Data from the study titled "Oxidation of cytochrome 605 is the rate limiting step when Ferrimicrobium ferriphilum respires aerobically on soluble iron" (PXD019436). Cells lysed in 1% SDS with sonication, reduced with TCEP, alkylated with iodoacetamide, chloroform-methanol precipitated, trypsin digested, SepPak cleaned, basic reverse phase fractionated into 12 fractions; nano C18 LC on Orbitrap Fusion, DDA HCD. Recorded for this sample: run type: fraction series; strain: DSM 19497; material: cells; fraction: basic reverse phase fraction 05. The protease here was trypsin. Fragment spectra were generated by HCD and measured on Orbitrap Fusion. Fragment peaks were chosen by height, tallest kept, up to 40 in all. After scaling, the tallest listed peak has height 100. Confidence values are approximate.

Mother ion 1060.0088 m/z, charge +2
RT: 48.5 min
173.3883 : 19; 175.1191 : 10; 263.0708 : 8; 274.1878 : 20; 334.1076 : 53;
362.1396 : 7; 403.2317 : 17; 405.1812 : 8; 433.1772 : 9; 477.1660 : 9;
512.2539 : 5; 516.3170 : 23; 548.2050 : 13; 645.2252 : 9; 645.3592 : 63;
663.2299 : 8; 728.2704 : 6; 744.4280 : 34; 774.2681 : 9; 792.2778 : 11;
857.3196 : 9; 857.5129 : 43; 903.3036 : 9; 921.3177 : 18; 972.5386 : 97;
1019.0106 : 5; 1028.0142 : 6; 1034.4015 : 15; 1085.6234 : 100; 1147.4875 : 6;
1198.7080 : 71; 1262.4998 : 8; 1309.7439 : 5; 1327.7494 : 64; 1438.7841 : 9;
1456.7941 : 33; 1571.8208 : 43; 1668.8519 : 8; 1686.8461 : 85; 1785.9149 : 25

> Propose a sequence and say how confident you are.
1) ADM[+15.9949]VDDEELLDLVELEVR (0.99)

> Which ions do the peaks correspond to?
y9 (1085.62), y8 (972.54), y14 (1686.85), y10 (1198.71), y11 (1327.75), y5 (645.36), b3 (334.11), y13 (1571.82), y7 (857.51), y6 (744.43), y12 (1456.79), y15 (1785.91), y4 (516.32), y2 (274.19), b8 (921.32), y3 (403.23), b9 (1034.40), b5 (548.21), b7 (792.28), y1 (175.12), b7-H2O (774.27), y12-H2O (1438.78), b4 (433.18), b8-H2O (903.30), internal-DM[+15.9949]VD (477.17), b6-H2O (645.23), b8-CH4SO (857.32), a4 (405.18), internal-DM[+15.9949] (263.07), y14-H2O (1668.85), b6 (663.23), internal-DM[+15.9949]V (362.14), precursor-CH4SO++ (1028.01), b10 (1147.49), b7-CH4SO (728.27), y11-H2O (1309.74)

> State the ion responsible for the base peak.
The identity of the m/z 1085.6234 peak is y9: the last 9 residues (LDLVELEVR), charge 1+.

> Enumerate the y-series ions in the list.
y1, y2, y3, y4, y5, y6, y7, y8, y9, y10, y11, y12, y13, y14 and y15.

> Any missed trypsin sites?
No missed cleavages.

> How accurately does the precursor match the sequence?
By calculation the m/z is 1060.0092, which means an error of -0.4 ppm.